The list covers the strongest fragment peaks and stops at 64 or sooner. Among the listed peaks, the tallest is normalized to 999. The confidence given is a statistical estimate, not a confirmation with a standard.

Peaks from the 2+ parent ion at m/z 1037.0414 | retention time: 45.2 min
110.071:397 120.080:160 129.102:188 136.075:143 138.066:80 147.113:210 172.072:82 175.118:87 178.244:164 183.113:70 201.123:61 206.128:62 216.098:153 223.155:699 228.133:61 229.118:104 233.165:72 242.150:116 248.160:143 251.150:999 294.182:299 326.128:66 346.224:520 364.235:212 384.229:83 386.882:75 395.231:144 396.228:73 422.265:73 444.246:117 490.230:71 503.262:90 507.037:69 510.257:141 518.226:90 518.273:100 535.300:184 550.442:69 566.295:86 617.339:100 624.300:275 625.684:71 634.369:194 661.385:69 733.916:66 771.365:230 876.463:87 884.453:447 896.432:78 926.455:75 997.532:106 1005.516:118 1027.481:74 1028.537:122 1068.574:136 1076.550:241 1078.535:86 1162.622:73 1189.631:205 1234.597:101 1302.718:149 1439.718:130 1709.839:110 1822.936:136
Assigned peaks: 110.071: H immonium; 120.080: F immonium; 129.102: y1-H2O; 147.113: y1; 172.072: int GN; 223.155: a2; 251.150: b2; 294.182: y2; 346.224: b3-H2O; 364.235: b3; 395.231: y3; 490.230: int LFND; 503.262: b9(2+); 510.257: y4; 518.273: b5-NH3; 535.300: b5; 617.339: b6-NH3; 624.300: y5; 634.369: b6; 771.365: y6; 876.463: b8; 884.453: y7; 997.532: y8; 1005.516: b9; 1028.537: p-NH3(2+); 1068.574: y9; 1076.550: b10; 1189.631: b11; 1302.718: b12; 1439.718: y12; 1709.839: y15; 1822.936: y16
ID: HLIGNVNQEAILFNDTFK
Chance of being right: 99%
Modified residues: none | Molecular formula: C94H145N25O28 | Monoisotopic mass: 2072.0691 Da | Error: -0.4 ppm | Backbone bonds with an ion: 14 of 17 | Order not fixed by the main ion series: H1-L2, G4-N5, N7-Q8

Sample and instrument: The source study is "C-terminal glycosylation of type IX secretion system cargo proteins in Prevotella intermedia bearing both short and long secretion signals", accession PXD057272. The sample derives from Prevotella intermedia ATCC 25611 = DSM 20706. Sample details: strain: ATCC 25611; medium: brain-heart infusion and tryptic soy broth with hemin, vitamin K and cysteine; time: 24 h growth. The peptides result from digestion with trypsin. The data come from Orbitrap Fusion Lumos.